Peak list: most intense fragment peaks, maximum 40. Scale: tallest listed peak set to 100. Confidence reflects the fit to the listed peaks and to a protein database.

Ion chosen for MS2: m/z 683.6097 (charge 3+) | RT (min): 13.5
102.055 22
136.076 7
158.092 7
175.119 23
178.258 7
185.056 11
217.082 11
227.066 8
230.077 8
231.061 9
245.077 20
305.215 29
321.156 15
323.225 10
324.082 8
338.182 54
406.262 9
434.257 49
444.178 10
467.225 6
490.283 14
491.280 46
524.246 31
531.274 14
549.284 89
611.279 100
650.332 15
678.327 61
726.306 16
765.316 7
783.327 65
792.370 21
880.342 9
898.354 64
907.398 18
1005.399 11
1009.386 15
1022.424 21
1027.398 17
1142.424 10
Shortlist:
  (+304.21)-EDENDDEDGDSGEYR 99%
Elemental formula: C74[13C]7H118N20[15N]2O40; Calculated monoisotopic mass: 2047.8051 Da; Intensity explained: 89%; Bond coverage: 14 of 14; Neutral mass: 2047.807 Da; Residues whose order the peaks leave open: none
Labelled peaks: 611.279 -> y5 | 549.284 -> b2 | 783.327 -> y7 | 898.354 -> y8 | 678.327 -> b3 | 338.182 -> y2 | 434.257 -> b1 | 524.246 -> y4 | 305.215 -> whole tag | 175.119 -> y1 | 102.055 -> imm(E) | 792.370 -> b4 | 1022.424 -> b6 | 245.077 -> internal-DE | 907.398 -> b5 | 1027.398 -> y9 | 726.306 -> y6 | 650.332 -> a3 | 321.156 -> y2-NH3 | 1009.386 -> y9-H2O | 531.274 -> b2-H2O | 217.082 -> internal-DE-CO | 1005.399 -> b6-NH3 | 1142.424 -> y10 | 231.061 -> internal-DD | 880.342 -> y8-H2O | 406.262 -> a1 | 227.066 -> internal-DE-H2O | 230.077 -> internal-ND | 136.076 -> imm(Y) | 158.092 -> y1-NH3 | 765.316 -> y7-H2O | 467.225 -> y3

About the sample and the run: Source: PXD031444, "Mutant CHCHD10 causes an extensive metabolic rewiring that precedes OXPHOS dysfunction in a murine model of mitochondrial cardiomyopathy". Sample organism: Mus musculus. Sample details: material: heart. Cleaved with trypsin. Fragmentation was carried out by HCD, with Orbitrap Fusion Lumos as the instrument.